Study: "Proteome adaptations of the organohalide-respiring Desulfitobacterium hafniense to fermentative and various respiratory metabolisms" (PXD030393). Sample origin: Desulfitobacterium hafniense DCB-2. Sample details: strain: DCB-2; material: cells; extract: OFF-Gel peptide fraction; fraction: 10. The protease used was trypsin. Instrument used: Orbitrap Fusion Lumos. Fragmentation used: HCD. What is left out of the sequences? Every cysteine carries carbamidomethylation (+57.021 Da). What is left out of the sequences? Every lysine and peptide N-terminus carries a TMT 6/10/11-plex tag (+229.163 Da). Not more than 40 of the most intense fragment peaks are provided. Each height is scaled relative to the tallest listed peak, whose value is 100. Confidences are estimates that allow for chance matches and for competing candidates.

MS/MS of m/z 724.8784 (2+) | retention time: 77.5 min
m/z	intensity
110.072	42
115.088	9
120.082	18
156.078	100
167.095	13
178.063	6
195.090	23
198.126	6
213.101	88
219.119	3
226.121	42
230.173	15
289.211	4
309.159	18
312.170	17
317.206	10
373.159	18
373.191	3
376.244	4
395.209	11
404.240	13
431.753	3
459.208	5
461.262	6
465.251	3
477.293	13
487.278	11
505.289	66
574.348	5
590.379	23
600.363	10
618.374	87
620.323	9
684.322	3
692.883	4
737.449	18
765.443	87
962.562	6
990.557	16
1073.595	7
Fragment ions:
m/z 156.078: y1
m/z 213.101: y2
m/z 312.170: y3
m/z 459.208: y4
m/z 684.322: y6
m/z 317.206: b1
m/z 404.240: b2
m/z 505.289: b3
m/z 618.374: b4
m/z 765.443: b5
m/z 990.557: b7
m/z 195.090: y2-H2O
m/z 395.209: y4-CH4SO
m/z 620.323: y6-CH4SO
m/z 487.278: b3-H2O
m/z 600.363: b4-H2O
m/z 1073.595: b8-CH4SO
m/z 289.211: a1
m/z 376.244: a2
m/z 477.293: a3
m/z 590.379: a4
m/z 737.449: a5
m/z 962.562: a7
m/z 692.883: p-CH4SO²⁺
m/z 198.126: int PQ-CO
m/z 226.121: int PQ
m/z 373.159: int PQM(+15.99)
m/z 373.191: int FPQ
m/z 110.072: imm. H
m/z 120.082: imm. F
m/z 230.173: whole tag
Match: SSTIFPQM(+15.99)VGH (prob. 0.99)
Elemental formula: C61[13C]4H102N15[15N]O19S | Theoretical neutral mass: 1447.7332 Da | Precursor error: +6.2 ppm | Explained intensity: 92% | Bond coverage: 9 of 10 | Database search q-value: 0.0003 | Source protein: Small ribosomal subunit protein uS19 (rpsS, B8G1X0) | Location: 37-47 | Organism: Desulfitobacterium hafniense | Observed mass: 1447.742 Da | Termini: one end was not made by the enzyme